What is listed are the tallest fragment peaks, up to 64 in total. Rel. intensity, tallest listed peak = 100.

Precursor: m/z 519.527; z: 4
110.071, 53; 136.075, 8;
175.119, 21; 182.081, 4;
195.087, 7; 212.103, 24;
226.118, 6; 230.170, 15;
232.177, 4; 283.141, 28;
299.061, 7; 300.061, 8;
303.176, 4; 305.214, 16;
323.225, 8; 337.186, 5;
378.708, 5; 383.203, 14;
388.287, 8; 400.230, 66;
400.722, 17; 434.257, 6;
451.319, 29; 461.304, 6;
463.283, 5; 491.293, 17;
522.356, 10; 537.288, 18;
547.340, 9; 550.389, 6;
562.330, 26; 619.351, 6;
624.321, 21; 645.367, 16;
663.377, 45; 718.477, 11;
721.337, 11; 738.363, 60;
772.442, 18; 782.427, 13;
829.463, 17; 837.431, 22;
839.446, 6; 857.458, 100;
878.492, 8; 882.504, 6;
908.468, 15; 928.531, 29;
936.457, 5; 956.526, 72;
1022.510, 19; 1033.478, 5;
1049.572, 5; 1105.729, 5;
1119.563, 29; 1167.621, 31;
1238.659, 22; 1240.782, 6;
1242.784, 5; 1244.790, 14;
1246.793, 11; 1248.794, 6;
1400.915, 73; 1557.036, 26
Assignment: (tmtpro)-WATHGVPNAVNSHPQR (prob. 99%)
Molecular formula: C85[13C]7H140N28[15N]2O25 | Monoisotopic mass: 2074.0781 Da | Explained intensity: 71% | Backbone bonds with an ion: 15 of 15 | Organism: Mus musculus | Measured neutral mass: 2074.079 Da | Order taken from the database: none
Matched peaks: 175.119 y1 +R | 303.176 y2 +Q | 400.230 y3 +P | 537.288 y4 +H | 624.321 y5 +S | 738.363 y6 +N | 837.431 y7 +V | 908.468 y8 +A | 1022.510 y9 +N | 1119.563 y10 +P | 491.293 b1 +(tmtpro)-W | 562.330 b2 +A | 663.377 b3 +T | 400.722 b4++ +H | 857.458 b5 +G | 956.526 b6 +V | 1167.621 b8 +PN | 1238.659 b9 +A | 383.203 y3-NH3 | 721.337 y6-NH3 | 645.367 b3-H2O | 782.427 b4-H2O | 839.446 b5-H2O | 829.463 a5 | 928.531 a6 | 195.087 int. HG | 212.103 int. PN | 226.118 int. PQ | 283.141 int. PNA | 110.071 immonium H | 305.214 intact tag

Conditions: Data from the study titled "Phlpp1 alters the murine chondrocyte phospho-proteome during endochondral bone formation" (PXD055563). Taxon: Mus musculus. Sample details: material: chondrocytes; extract: total protein (unenriched); fraction: 09. Cleavage enzyme: trypsin. What were the spectra measured on? Orbitrap Fusion Lumos.